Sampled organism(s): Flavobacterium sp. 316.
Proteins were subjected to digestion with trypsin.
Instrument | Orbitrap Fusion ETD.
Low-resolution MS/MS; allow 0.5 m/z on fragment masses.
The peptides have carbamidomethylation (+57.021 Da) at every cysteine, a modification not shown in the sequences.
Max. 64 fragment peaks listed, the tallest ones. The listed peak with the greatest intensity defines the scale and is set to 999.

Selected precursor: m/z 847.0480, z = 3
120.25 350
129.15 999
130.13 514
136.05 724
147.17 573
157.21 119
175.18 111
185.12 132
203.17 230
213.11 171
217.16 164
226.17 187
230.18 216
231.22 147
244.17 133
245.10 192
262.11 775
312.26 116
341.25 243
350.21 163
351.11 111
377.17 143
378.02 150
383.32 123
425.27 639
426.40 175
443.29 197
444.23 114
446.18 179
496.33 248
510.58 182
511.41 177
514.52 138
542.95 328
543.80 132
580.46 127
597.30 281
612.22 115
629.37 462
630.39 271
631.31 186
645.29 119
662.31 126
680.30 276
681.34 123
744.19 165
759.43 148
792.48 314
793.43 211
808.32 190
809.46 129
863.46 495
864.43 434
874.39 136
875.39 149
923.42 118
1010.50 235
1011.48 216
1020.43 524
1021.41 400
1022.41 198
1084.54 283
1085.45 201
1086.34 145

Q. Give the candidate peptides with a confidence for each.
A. KGGSIADYAFNDSDPEKM(ox)TAYDK
P(correct): 0.99

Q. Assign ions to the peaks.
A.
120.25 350 immonium F
129.15 999 y1-H2O
130.13 514 unknown
136.05 724 immonium Y
147.17 573 y1
157.21 119 unknown
175.18 111 unknown
185.12 132 unknown
203.17 230 unknown
213.11 171 unknown
217.16 164 unknown
226.17 187 b3-NH3
230.18 216 unknown
231.22 147 unknown
244.17 133 y2-H2O
245.10 192 unknown
262.11 775 y2
312.26 116 b4-H2O
341.25 243 unknown
350.21 163 unknown
351.11 111 unknown
377.17 143 unknown
378.02 150 unknown
383.32 123 unknown
425.27 639 y3
426.40 175 y3+i
443.29 197 b5
444.23 114 unknown
446.18 179 unknown
496.33 248 y4
510.58 182 unknown
511.41 177 unknown
514.52 138 unknown
542.95 328 unknown
543.80 132 unknown
580.46 127 unknown
597.30 281 y5
612.22 115 unknown
629.37 462 b7
630.39 271 unknown
631.31 186 unknown
645.29 119 unknown
662.31 126 unknown
680.30 276 unknown
681.34 123 unknown
744.19 165 unknown
759.43 148 unknown
792.48 314 b8
793.43 211 unknown
808.32 190 unknown
809.46 129 unknown
863.46 495 b9
864.43 434 unknown
874.39 136 y15²⁺
875.39 149 unknown
923.42 118 unknown
1010.50 235 b10
1011.48 216 unknown
1020.43 524 unknown
1021.41 400 unknown
1022.41 198 unknown
1084.54 283 unknown
1085.45 201 unknown
1086.34 145 unknown